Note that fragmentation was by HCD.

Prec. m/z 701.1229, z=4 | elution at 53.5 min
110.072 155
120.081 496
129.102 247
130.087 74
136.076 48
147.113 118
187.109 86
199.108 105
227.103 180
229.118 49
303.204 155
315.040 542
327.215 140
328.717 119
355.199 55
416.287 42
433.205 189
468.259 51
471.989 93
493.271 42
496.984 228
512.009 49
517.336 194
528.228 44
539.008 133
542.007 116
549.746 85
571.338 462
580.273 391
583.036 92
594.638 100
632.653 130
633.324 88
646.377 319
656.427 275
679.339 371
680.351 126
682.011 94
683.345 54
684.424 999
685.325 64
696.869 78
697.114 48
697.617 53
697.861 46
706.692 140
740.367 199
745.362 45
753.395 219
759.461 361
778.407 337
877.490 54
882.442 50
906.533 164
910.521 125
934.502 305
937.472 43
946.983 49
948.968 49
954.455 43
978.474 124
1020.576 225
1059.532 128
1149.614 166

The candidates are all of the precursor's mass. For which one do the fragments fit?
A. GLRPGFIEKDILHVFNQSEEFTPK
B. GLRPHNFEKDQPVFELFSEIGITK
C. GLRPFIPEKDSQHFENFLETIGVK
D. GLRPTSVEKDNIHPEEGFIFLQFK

Candidate C.

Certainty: confident
Ion assignments:
H immonium 110.072
F immonium 120.081
y1-H2O+ 129.102
y1-NH3+ 130.087
y1+ 147.113
internal PE-CO 199.108
internal PE 227.103
y3+ 303.204
b3+ 327.215
internal PEK 355.199
y4+ 416.287
y5+ 517.336
b5+ 571.338
b15+++ 594.638
b16+++ 632.653
y6+ 646.377
a6+ 656.427
b6+ 684.424
parent-NH3++++ 696.869
parent-NH3++++ isotope 697.114
y18+++ 706.692
b13++ 753.395
y7+ 759.461
y15++ 882.442
y8+ 906.533
b8+ 910.521
y16-H2O++ 937.472
y9+ 1020.576
y18++ 1059.532
y10+ 1149.614